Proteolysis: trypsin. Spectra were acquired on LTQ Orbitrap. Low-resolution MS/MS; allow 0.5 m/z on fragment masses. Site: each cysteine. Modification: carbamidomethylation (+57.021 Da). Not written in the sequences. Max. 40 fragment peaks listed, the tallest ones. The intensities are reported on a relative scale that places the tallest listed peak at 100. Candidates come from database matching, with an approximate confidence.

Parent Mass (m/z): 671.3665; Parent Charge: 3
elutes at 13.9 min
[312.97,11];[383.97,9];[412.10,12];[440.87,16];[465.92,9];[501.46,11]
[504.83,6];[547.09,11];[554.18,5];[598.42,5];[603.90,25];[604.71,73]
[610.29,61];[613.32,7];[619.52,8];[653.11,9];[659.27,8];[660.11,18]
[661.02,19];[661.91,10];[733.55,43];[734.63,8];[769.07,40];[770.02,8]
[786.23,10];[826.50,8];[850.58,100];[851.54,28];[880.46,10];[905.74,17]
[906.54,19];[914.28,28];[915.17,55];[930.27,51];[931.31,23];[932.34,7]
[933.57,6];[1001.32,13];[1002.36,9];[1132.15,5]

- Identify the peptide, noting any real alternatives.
  * AIQYAIDNDKPSVTIVHK (prob. 99%)

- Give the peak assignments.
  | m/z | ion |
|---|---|
| 850.58 | y(15)(2+) |
| 610.29 | y(16)(3+) or y(11)-H2O(2+) |
| 733.55 | y(13)(2+) |
| 769.07 | y(14)(2+) |
| 914.28 | y(16)(2+) |
| 660.11 | b(6) |
| 440.87 | y(8)(2+) |
| 547.09 | b(5) |
| 312.97 | b(3) |
| 880.46 | y(8) |
| 619.52 | y(11)(2+) |
| 659.27 | b(12)(2+) |
| 504.83 | y(9)(2+) |
| 1132.15 | b(10) |

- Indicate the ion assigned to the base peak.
  The peak at m/z 850.58 comes from y(15)(2+), that is, the last 15 residues (YAIDNDKPSVTIVHK), charge 2+.

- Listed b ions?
  b3, b5, b6, b10 and b12.

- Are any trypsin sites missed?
  None.